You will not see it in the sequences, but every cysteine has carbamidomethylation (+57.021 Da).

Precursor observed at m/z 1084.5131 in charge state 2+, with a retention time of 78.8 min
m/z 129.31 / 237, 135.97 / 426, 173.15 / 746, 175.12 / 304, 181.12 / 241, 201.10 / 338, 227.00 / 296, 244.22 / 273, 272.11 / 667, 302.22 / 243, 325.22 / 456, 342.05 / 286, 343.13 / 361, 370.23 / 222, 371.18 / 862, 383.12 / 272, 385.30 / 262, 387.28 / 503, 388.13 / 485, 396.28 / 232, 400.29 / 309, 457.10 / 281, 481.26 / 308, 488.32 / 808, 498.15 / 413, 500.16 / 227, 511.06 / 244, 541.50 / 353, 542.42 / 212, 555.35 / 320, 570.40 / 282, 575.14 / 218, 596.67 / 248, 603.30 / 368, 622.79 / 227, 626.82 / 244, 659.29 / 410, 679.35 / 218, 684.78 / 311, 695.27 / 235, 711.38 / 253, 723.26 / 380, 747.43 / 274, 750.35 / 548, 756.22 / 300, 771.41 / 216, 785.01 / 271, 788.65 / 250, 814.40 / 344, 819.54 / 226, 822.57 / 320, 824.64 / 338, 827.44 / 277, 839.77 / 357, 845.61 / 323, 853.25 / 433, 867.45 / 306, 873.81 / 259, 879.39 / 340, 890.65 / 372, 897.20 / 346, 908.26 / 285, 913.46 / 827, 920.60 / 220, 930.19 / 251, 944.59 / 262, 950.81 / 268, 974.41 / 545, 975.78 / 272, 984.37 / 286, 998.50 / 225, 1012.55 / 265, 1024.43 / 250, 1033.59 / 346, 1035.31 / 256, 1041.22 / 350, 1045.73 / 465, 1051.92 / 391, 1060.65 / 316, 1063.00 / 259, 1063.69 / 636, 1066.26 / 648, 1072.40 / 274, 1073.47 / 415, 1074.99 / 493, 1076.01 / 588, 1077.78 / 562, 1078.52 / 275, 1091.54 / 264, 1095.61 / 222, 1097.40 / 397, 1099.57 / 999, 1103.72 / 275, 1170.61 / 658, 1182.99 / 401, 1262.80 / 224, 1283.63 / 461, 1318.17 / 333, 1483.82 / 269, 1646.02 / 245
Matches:
#1 EAAVQGEAELASVYFDTPDR (99%)
Formula: C94H142N24O35
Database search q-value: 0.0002
Protein: Inorganic triphosphatase (TK0001_2676, A0A2N9APL6)
Protein positions: 29-48
Residues the ladder does not order: E1-A2, Q5-E7, A8-E9, P18-D19
Peaks accounted for:
| m/z | ion |
|---|---|
| 173.15 | a2 |
| 175.12 | y1 |
| 201.10 | b2 |
| 244.22 | a3 |
| 272.11 | b3 |
| 370.23 | y3-NH3 |
| 371.18 | b4 |
| 387.28 | y3 |
| 481.26 | b5-H2O |
| 488.32 | y4 |
| 603.30 | y5 |
| 750.35 | y6 |
| 867.45 | b9-H2O |
| 913.46 | y7 |
| 998.50 | b10 |
| 1012.55 | y8 |
| 1099.57 | y9 |
| 1170.61 | y10 |
| 1283.63 | y11 |
| 1483.82 | y13 |

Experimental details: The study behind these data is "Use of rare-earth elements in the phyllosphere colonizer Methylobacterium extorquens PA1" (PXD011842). Organism of origin: Methylorubrum extorquens PA1. Experimental condition: strain: PA1; material: bacterial cells; setting: in planta (Arabidopsis thaliana phyllosphere). The proteins were cleaved with trypsin. The mass spectrometer used was Orbitrap Fusion, with HCD as the fragmentation method. Fragment m/z values are accurate only to about 0.5.